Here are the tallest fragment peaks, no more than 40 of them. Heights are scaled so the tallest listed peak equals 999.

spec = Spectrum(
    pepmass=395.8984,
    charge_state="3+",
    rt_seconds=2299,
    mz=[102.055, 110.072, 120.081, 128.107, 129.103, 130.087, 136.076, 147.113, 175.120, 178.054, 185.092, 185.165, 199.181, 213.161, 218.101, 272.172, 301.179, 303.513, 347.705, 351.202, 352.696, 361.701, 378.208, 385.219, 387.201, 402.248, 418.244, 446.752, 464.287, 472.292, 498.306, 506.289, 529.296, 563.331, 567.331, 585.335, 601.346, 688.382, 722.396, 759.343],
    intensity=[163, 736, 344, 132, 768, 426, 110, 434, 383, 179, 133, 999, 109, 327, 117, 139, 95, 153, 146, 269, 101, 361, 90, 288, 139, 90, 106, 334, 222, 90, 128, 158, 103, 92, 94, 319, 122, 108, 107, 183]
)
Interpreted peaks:
ion	m/z
y1	147.113
y3	351.202
y4	464.287
y5	601.346
y5^2+	301.179
y6	688.382
b3	385.219
b4	498.306
b5	585.335
b6	722.396
b6^2+	361.701
b7^2+	418.244
b8^2+	446.752
y1-18	129.103
y1-17	130.087
y9-18^2+	506.289
b5-18	567.331
b6-18^2+	352.696
VL-28 internal	185.165
VL internal	213.161
imm E	102.055
imm H	110.072
imm F	120.081
Assignment: REVLSHLGFK
Match probability: 0.99
Modifications: none | Theoretical neutral mass: 1184.6666 Da | Error: +5.7 ppm | Matched intensity: 75% | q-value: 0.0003 | Protein: GNAT family N-acetyltransferase (KB449_11805, A0ABT6TI67) | Residues the ladder does not order: R1-V3

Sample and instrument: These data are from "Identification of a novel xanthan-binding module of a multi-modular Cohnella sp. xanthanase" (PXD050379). Sample origin: Cohnella sp. Conditions of this sample: strain: 56 VKM B-36720; genome: JAZDQE000000000; material: culture supernatant (secretome); extract: in-gel tryptic digest. Peptides were generated by digestion with trypsin. Fragmentation: HCD; instrument: Q Exactive HF.